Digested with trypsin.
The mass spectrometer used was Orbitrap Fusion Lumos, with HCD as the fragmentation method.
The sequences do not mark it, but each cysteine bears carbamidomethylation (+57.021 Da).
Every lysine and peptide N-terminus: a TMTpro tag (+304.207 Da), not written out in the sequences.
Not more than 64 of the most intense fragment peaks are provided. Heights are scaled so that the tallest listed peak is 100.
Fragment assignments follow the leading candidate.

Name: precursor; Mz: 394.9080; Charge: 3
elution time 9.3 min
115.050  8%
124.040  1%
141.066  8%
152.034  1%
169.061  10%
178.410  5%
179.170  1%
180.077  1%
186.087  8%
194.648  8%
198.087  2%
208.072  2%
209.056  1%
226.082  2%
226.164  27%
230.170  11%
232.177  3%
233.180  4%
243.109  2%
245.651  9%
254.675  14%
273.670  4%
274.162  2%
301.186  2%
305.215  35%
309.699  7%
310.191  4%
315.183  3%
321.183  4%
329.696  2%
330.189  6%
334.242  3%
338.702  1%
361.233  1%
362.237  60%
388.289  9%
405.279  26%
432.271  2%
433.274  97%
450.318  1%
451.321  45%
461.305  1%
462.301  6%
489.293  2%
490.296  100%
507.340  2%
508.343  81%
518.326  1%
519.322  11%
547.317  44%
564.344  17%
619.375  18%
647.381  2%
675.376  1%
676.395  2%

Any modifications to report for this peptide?
Modifications to report: none.

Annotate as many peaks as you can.
y1 +K at 451.321; y1(2+) at 226.164; y2 +G at 508.343; y2(2+) at 254.675; b1 +G at 362.237; b2 +A at 433.274; b3 +G at 490.296; b4 +G at 547.317; b5 +Q at 675.376; y3-NH3 at 619.375; y3-NH3(2+) at 310.191; y4-NH3 at 676.395; y4-NH3(2+) at 338.702; a1 at 334.242; a2 at 405.279; a3 at 462.301; a4 at 519.322; a5 at 647.381; GG internal at 115.050; GQ internal at 186.087; GGQ internal at 243.109; intact tag at 305.215

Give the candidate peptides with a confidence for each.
{"GAGGQGK": "very likely"}

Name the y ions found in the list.
y1 and y2.

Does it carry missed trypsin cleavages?
No site was missed.

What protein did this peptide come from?
Filamin-A (FLNA, P21333), residues 997 to 1003; it is shared, with other genes numbering 1.